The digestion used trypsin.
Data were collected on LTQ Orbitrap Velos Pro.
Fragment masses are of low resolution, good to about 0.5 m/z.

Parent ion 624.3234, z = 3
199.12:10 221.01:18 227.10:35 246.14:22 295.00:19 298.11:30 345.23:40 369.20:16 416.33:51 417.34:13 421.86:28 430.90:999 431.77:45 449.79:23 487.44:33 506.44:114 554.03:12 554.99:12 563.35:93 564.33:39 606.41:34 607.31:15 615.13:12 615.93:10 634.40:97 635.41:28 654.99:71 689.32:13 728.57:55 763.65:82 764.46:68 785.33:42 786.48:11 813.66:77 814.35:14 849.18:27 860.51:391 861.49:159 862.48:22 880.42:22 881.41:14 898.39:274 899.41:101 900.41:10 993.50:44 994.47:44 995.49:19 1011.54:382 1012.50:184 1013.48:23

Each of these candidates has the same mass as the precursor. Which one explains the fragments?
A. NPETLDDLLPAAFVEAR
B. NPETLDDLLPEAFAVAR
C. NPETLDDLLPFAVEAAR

NPETLDDLLPEAFAVAR, option B.

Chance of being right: 99%
Interpreted peaks:
430.90 → y8++
860.51 → y8
1011.54 → b9
898.39 → b8
1012.50 → b9 isotope
861.49 → y8 isotope
506.44 → b9++
899.41 → b8 isotope
634.40 → y6
563.35 → y5
763.65 → b14++ or y7
813.66 → b15++
654.99 → b12++
728.57 → b13++
416.33 → y4
994.47 → b9-NH3
993.50 → b9-H2O
785.33 → b7
345.23 → y3
564.33 → y5 isotope
487.44 → y9++
421.86 → y8-H2O++
635.41 → y6 isotope
849.18 → b16++
449.79 → b8++
880.42 → b8-H2O
246.14 → y2
995.49 → b9-NH3 isotope
417.34 → y4 isotope
786.48 → b7 isotope